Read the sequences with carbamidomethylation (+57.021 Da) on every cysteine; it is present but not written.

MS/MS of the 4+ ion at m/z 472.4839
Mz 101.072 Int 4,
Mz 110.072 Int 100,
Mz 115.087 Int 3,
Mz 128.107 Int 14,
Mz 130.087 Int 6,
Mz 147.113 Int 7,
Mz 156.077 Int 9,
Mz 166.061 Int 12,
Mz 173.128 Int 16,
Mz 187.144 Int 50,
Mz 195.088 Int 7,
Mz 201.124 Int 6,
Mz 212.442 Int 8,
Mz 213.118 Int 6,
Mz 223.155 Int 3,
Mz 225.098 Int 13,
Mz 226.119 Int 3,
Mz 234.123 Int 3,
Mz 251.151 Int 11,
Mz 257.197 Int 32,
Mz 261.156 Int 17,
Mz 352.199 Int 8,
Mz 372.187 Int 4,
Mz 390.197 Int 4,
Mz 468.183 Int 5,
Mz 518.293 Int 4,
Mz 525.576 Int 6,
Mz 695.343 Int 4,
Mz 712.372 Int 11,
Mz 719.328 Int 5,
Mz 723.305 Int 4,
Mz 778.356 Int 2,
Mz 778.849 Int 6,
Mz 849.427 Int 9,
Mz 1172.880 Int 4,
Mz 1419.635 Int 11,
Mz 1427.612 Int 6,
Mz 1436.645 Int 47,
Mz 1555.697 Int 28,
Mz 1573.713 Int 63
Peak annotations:
101.072,immonium Q
110.072,immonium H
130.087,y(1)-NH3
147.113,y(1)
173.128,a(2)
195.088,int. HG
201.124,b(2)
223.155,int. IH-CO
225.098,int. HS
251.151,int. IH
261.156,y(2)
352.199,int. TIH
372.187,y(3)-H2O
390.197,y(3)
468.183,int. HSQD
518.293,y(4)
695.343,y(6)-NH3
712.372,y(6)
778.356,y(13)-H2O++
778.849,y(13)-NH3++
849.427,y(7)
1419.635,y(12)-NH3
1436.645,y(12)
1555.697,y(13)-H2O
1573.713,y(13)
Rank 1: VTIHSQDQEHGHKENK, probability 99%
Calculated monoisotopic mass: 1885.9031 Da; Intensity explained: 71%; Backbone bonds with an ion: 9 of 15; Precursor neutral mass: 1885.906 Da; Cleavage: one end was not made by the enzyme

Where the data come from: The protein sample was treated with trypsin for digestion. MS/MS acquired on Q Exactive HF.